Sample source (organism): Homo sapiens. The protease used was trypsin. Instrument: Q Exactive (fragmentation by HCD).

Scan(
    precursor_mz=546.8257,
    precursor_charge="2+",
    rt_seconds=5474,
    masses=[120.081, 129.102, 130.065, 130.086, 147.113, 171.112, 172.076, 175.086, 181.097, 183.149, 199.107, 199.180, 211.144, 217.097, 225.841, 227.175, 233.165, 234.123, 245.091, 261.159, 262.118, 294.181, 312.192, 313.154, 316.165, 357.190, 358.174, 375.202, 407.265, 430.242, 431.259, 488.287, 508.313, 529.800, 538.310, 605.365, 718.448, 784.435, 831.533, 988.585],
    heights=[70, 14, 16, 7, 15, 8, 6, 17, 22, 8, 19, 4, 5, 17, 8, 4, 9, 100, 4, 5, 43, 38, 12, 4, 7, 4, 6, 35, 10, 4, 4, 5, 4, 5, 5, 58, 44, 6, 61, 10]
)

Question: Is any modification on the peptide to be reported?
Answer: No reportable modification.

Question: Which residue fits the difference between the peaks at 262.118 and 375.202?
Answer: Subtraction gives 113.084, which matches the residue mass of leucine or isoleucine (L/I) (113.084).

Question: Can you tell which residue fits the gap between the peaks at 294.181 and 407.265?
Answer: The separation is 113.084, consistent with leucine or isoleucine (L/I) at residue mass 113.084.

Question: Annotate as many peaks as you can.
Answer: 120.081 immonium F, 129.102 y1-H2O, 130.086 y1-NH3, 147.113 y1, 171.112 internal PT-CO, 181.097 internal PT-H2O, 183.149 internal LP-CO, 199.107 internal PT, 199.180 internal LL-CO, 211.144 internal LP, 227.175 internal LL, 233.165 internal FL-CO, 234.123 a2, 245.091 b2-NH3, 261.159 internal FL, 262.118 b2, 294.181 y2, 312.192 internal LPT, 357.190 b3-H2O, 358.174 b3-NH3, 375.202 b3, 407.265 y3, 488.287 b4, 508.313 y4, 538.310 precursor-NH3++, 605.365 y5, 718.448 y6, 831.533 y7

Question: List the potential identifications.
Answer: {"NFLLPTIFK": "very high"}

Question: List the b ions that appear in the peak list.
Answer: b2, b3 and b4.